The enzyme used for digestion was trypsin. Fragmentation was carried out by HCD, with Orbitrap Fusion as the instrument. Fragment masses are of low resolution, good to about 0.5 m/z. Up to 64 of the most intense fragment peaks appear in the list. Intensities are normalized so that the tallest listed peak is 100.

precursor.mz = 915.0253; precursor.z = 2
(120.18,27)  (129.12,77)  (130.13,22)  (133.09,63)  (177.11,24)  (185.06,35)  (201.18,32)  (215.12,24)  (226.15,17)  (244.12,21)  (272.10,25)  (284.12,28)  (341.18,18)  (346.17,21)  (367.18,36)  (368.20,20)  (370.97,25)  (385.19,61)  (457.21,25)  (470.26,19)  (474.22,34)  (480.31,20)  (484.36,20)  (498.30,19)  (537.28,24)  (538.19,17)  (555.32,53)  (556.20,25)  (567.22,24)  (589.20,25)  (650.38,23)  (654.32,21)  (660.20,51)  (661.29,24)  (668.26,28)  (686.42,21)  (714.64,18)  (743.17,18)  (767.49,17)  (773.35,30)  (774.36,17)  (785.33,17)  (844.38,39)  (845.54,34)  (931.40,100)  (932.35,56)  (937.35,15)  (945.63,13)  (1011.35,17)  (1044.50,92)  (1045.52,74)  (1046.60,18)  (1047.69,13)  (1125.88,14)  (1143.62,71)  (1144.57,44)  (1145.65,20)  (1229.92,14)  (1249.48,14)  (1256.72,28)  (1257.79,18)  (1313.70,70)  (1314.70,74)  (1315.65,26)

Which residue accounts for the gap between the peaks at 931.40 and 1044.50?
The observed gap, 113.10, agrees with the residue mass of leucine or isoleucine (L/I), 113.08.

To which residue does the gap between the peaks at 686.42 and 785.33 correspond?
The interval measures 98.91 and matches valine (V), residue mass 99.07.

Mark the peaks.
y4+	346.17
y5+ +Q	474.22
y6+ +D	589.20
y7+ +A	660.20
y8+ +L	773.35
y9+ +A	844.38
y10+ +S	931.40
y11+ +I	1044.50
y12+ +V	1143.62
y13+ +L	1256.72
y14+ +G	1313.70
b2+ +SL	201.18
b7+	686.42
b8+ +V	785.33
y1-H2O+	129.12
y3-NH3+	272.10
b3-H2O+	284.12
b4-H2O+	385.19
b5-H2O+	498.30
b6-H2O+	555.32
b7-H2O+	668.26
b8-H2O+	767.49
y5-NH3+ or y10-H2O++	457.21
b6-H2O+ M+1	556.20
y7+ M+1	661.29
y8+ M+1	774.36
y10+ M+1	932.35
y11+ M+1	1045.52
y12+ M+1	1144.57
y13+ M+1	1257.79

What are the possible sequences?
SLTTLGLVISALADQGAAK (prob. 0.99)

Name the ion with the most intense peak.
Identity of m/z 931.40: y10+ - the last 10 residues (SALADQGAAK), charge 1+.

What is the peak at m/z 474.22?
The ion observed at m/z 474.22 is y5+. It represents the last 5 residues (QGAAK), charge 1+.

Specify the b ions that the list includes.
b2, b7 and b8.